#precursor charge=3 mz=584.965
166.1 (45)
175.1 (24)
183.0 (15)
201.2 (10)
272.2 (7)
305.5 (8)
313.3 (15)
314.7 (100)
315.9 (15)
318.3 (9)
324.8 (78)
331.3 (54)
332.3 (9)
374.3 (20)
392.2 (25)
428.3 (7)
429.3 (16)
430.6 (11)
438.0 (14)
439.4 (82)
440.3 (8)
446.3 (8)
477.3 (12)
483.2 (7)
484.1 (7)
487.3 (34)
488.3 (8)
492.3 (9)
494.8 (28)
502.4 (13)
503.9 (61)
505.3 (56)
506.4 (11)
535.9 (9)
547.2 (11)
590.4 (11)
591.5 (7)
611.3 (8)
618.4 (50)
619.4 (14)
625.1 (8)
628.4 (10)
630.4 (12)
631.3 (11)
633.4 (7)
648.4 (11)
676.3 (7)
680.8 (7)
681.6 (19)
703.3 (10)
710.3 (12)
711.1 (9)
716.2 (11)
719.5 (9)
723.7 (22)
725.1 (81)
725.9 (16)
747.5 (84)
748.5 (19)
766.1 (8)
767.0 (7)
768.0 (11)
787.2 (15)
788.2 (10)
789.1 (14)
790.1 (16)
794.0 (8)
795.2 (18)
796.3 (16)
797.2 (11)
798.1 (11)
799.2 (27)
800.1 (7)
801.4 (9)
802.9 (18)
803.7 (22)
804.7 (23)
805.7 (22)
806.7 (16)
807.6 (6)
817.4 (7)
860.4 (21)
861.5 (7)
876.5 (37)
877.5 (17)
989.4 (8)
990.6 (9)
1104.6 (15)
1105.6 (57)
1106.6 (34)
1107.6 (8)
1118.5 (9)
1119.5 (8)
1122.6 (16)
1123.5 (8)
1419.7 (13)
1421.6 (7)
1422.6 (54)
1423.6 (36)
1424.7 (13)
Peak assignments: y1 at 175.1, y2 at 331.3, y2²⁺ at 166.1, y3 at 446.3, y4 at 648.4, y4²⁺ at 324.8, y7²⁺ at 439.4, y8²⁺ at 503.9, y10²⁺ at 625.1, y11²⁺ at 681.6, b1 at 392.2, b2 at 505.3, b3 at 618.4, b4 at 747.5, b5 at 876.5, b7 at 990.6, b8 at 1105.6, b10 at 1422.6, b11²⁺ at 790.1, y3-H2O at 428.3, y8-NH3 at 989.4, y8-H2O²⁺ at 494.8, y9-NH3 at 1118.5, a2 at 477.3, a3 at 590.4, b2 iso1 at 506.4, b3 iso1 at 619.4, b4 iso1 at 748.5, b5 iso1 at 877.5, b8 iso1 at 1106.6, y9-NH3 iso1 at 1119.5, b10 iso1 at 1423.6
Best hit: [iTRAQ8plex]-SLIEEGGDW[Oxidation]DRR - probable
Elemental formula: C67[13C]7H117N22[15N]O26; Theoretical neutral mass: 1751.8745 Da; Cleavages seen: 10 of 11; Protein: 26S proteasome non-ATPase regulatory subunit 6 (Psmd6, Q6PCT9); Observed mass: 1751.873 Da; Order not fixed by the main ion series: none

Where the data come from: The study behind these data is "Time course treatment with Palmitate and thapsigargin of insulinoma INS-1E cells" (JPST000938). The specimen is from Rattus rattus. Experimental condition: material: INS-1E insulinoma cells; strain: INS-1E. Protease for the digest: trypsin. The peptide ions were fragmented by CID; the mass spectrometer was LTQ Orbitrap Velos. Fragment masses are of low resolution, good to about 0.5 m/z.